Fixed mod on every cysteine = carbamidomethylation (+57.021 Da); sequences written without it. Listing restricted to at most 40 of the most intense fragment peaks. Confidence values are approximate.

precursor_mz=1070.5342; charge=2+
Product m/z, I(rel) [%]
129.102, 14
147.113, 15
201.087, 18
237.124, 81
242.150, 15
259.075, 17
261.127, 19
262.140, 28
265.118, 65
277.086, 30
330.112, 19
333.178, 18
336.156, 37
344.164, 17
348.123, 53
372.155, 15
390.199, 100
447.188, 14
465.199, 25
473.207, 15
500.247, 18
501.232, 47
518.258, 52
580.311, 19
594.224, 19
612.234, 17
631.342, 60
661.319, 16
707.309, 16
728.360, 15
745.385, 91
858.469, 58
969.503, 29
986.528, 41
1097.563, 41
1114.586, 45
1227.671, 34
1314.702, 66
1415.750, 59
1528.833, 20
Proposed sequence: TYAEM[Oxidation]LTSLQQLNLQGADK
Confidence: 0.99
Modified residues: oxidation on M5
Elemental formula: C91H150N24O33S
Share of listed intensity explained: 96%
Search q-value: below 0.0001
Observed mass: 2139.054 Da
Ions assigned: y1-H2O 129.102, y1 147.113, int. AE 201.087, a2 237.124, int. LQ 242.150, int. EM[Oxidation]-H2O 259.075, int. M[Oxidation]L 261.127, y2 262.140, b2 265.118, int. EM[Oxidation] 277.086, int. AEM[Oxidation]-H2O 330.112, y3 333.178, b3 336.156, int. AEM[Oxidation] 348.123, int. QGAD 372.155, y4 390.199, b4-H2O 447.188, b4 465.199, y5-H2O 500.247, y5-NH3 501.232, y5 518.258, b5-H2O 594.224, b5 612.234, y6 631.342, b6-CH4SO 661.319, b6-H2O 707.309, y7-NH3 728.360, y7 745.385, y8 858.469, y9-NH3 969.503, y9 986.528, y10-NH3 1097.563, y10 1114.586, y11 1227.671, y12 1314.702, y13 1415.750, y14 1528.833

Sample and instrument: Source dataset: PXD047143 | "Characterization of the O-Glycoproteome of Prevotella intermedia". The sample under study is from Prevotella intermedia ATCC 25611 = DSM 20706. Sample details: strain: ATCC 25611. The protease here was trypsin. Mass spectrometer used: Orbitrap Fusion Lumos.